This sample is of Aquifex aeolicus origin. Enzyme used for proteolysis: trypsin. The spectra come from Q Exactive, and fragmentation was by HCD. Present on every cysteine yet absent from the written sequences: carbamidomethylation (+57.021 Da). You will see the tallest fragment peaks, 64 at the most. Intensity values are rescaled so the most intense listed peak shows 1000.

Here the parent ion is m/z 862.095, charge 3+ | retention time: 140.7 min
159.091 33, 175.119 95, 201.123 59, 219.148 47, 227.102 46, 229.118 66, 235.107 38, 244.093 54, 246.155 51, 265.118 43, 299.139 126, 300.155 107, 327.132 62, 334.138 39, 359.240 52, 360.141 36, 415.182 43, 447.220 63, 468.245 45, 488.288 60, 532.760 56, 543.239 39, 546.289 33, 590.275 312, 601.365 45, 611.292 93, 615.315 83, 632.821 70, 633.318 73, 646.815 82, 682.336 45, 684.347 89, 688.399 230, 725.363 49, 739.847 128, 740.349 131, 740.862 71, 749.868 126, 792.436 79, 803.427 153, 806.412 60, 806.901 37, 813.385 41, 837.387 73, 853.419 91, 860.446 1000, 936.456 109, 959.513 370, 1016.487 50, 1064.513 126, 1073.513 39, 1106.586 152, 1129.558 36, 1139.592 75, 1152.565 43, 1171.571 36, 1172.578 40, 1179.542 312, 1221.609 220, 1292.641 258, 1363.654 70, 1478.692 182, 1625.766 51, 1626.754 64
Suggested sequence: YYQRPEVQDIADFVGDSLELAR [very high, 99%]
Modifications: none
Backbone bonds with an ion: 18 of 21
Protein match: Quinolinate synthase (nadA, O67730)
Protein's organism: Aquifex aeolicus
Measured neutral mass: 2583.263 Da
Residues whose order the peaks leave open: Q3-R4, P5-E6
Marked peaks: 175.12 [y1]; 201.12 [int(SL)]; 227.10 [int(PE)]; 229.12 [int(EV)]; 244.09 [int(QD)]; 246.16 [y2]; 299.14 [a2]; 300.16 [int(DIA)]; 327.13 [b2]; 334.14 [int(ADF)]; 359.24 [y3]; 415.18 [int(DIAD)]; 447.22 [int(IADF)]; 488.29 [y4]; 532.76 [b8 2+]; 590.28 [b9 2+]; 601.37 [y5]; 611.29 [b4]; 646.82 [b10 2+]; 682.34 [b11 2+]; 688.40 [y6]; 739.85 [b12 2+]; 740.35 [b12 2+ 13C]; 803.43 [y7]; 813.39 [b13 2+]; 837.39 [b6]; 860.45 [y8]; 936.46 [b7]; 959.51 [y9]; 1064.51 [b8]; 1106.59 [y10]; 1179.54 [b9]; 1221.61 [y11]; 1292.64 [precursor 2+]; 1363.65 [b11]; 1478.69 [b12]; 1625.77 [b13]